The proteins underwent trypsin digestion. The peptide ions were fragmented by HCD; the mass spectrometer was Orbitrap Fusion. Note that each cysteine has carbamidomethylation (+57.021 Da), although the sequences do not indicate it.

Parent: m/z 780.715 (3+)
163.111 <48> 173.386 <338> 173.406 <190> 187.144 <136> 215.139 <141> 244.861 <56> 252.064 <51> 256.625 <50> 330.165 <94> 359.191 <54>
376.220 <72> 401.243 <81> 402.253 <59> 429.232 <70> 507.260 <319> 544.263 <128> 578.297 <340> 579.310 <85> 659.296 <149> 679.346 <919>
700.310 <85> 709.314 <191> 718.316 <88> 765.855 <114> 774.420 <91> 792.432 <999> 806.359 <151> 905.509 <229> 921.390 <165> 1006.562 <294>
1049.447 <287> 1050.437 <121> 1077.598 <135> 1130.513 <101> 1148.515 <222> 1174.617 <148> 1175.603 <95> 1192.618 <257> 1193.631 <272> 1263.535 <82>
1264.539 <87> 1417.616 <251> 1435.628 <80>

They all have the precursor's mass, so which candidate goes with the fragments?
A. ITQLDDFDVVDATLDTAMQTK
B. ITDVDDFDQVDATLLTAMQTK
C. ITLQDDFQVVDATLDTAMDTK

B, which is ITDVDDFDQVDATLLTAMQTK.

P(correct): 99%
Explained peaks: a2 at 187.144, b2 at 215.139, b3 at 330.165, y3-NH3 at 359.191, y3 at 376.220, a4 at 401.243, b4 at 429.232, y4 at 507.260, b5 at 544.263, y5 at 578.297, b6 at 659.296, y6 at 679.346, y7-H2O at 774.420, y7 at 792.432, b7 at 806.359, y8 at 905.509, b8 at 921.390, y9 at 1006.562, b9 at 1049.447, y10 at 1077.598, b10-H2O at 1130.513, b10 at 1148.515, y11-H2O at 1174.617, y11-NH3 at 1175.603, y11 at 1192.618, y11 iso1 at 1193.631, b11 at 1263.535, b11 iso1 at 1264.539, b13-H2O at 1417.616, b13 at 1435.628